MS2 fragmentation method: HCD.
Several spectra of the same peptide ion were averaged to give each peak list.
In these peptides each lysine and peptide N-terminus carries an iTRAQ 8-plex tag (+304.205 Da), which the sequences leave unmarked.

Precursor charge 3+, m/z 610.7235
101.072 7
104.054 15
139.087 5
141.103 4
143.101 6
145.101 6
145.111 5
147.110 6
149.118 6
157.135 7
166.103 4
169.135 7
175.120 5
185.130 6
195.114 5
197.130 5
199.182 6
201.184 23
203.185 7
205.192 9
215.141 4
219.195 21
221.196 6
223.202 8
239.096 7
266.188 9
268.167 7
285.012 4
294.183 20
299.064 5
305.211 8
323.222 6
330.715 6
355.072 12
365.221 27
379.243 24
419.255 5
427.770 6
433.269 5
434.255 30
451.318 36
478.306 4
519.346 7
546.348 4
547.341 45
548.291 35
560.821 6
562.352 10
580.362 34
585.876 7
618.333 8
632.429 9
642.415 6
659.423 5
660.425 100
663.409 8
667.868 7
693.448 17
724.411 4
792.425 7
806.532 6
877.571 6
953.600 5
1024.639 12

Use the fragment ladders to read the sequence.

Converting the precursor at m/z 610.7235 (3+) to neutral mass gives 1829.149 Da.

y series, read from the C-terminus, beginning at water plus a proton (19.018):
y1 451.318: +432.300 = K(+304.21)
y2 580.362: +129.044 = E
y3 693.448: +113.086 = L/I
y4 806.532: +113.084 = L/I
y5 877.571: +71.039 = A
Between the last y ion and the whole peptide (MH+): 952.58 = an unassigned stretch

Starting from a proton (1.007), the b series reads from the N-terminus:
b1 434.255: +433.248 = E with the terminal +304.21
b2 547.341: +113.086 = L/I
b3 660.425: +113.084 = L/I
b? 953.600: +293.175 = a gap that could be H + R
b? 1024.639: +71.039 = A

The steps fix ELL[293.175 Da]ALLEK, where a mass stands for residues that they leave open. Leu and Ile weigh the same, so both are written L.

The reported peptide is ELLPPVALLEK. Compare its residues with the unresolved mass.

- PPV: calculated 293.174, observed 293.175
The whole peptide comes to 1829.149 Da, against 1829.149 measured.

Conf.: 99%
Fragment annotation:
- internal AL-CO, 157.14
- internal PV-CO, 169.14
- internal AL, 185.13
- internal PP, 195.11
- internal PV, 197.13
- internal PVA, 268.17
- internal PPV, 294.18
- tag ion, 305.21
- internal PPVA, 365.22
- b1, 434.26
- y1, 451.32
- internal PPVAL, 478.31
- a2, 519.35
- b2, 547.34
- y2-H2O, 562.35
- y2, 580.36
- y8²⁺, 585.88
- a3, 632.43
- y9²⁺, 642.42
- b3, 660.43
- y3, 693.45
- y4, 806.53
- y5, 877.57
- b6, 953.60
- b7, 1024.64